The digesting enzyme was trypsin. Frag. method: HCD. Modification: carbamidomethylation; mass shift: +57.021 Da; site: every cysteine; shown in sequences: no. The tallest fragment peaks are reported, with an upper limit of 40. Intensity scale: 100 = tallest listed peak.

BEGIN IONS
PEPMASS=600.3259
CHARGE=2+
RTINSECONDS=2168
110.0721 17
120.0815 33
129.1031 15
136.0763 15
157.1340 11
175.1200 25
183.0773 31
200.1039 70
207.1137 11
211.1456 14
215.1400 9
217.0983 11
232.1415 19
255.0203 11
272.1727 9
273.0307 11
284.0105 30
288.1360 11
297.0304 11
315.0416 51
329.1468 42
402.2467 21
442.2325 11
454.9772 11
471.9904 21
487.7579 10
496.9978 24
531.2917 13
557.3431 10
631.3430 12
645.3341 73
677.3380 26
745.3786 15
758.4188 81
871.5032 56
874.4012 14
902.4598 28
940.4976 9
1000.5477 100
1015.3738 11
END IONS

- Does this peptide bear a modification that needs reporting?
  Modifications to report: none.

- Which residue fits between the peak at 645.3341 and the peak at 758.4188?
  Peak-to-peak difference 113.0847; matches leucine or isoleucine (L/I), residue mass 113.0841.

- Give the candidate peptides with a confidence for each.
  AQELLNEAVGR [99%]

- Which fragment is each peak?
  - y1, 175.1200
- b2-NH3, 183.0773
- b2, 200.1039
- y2, 232.1415
- b3, 329.1468
- y4, 402.2467
- b4, 442.2325
- y5, 531.2917
- y6, 645.3341
- y7, 758.4188
- y8, 871.5032
- y9, 1000.5477

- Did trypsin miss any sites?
  It has none.

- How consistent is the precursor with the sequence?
  Calculated m/z 600.3226 implies an error of +5.5 ppm.

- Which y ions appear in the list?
  y1, y2, y4, y5, y6, y7, y8 and y9.

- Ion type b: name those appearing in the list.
  b2, b3 and b4.